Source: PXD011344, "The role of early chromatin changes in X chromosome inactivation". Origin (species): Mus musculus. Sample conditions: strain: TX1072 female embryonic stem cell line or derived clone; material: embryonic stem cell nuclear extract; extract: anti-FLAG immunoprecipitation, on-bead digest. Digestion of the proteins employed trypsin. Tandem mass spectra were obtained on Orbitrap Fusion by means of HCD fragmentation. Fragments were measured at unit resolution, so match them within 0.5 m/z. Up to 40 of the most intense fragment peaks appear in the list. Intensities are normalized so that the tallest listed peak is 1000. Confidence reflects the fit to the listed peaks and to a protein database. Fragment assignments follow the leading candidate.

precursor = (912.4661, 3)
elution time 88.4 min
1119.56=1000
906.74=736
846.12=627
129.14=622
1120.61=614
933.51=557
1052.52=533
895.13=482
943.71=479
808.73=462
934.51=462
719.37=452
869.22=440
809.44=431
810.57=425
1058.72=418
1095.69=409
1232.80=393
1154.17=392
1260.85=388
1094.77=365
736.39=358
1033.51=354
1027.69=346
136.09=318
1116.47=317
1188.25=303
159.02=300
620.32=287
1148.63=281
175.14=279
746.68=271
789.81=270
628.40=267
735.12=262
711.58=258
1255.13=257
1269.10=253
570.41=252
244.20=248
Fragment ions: 175.14 y1; 620.32 y5; 719.37 y6; 933.51 y8; 1119.56 y9; 1232.80 y10; 1052.52 y18²⁺; 136.09 b2²⁺; 736.39 b6; 1033.51 b9; 808.73 b14²⁺; 1058.72 b18²⁺; 735.12 b19³⁺; 129.14 a1; 906.74 parent-H2O³⁺; 159.02 Imm-W; 1120.61 y9 13C
Best match: RNQSFCPTVNLDKLWTLVSEQTR
Match confidence: high, 99%
Other contenders: none found
Modifications: none; Monoisotopic mass: 2734.3861 Da; Mass error: -3.5 ppm; Intensity explained: 49%; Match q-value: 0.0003; From protein: Large ribosomal subunit protein uL15 (Rpl27a, P14115); Residues: 65-87; Organism: Mus musculus; Order taken from the database: R1-N2, Q3-F5, P7-V9, N10-K13, T16-L17, E20-T22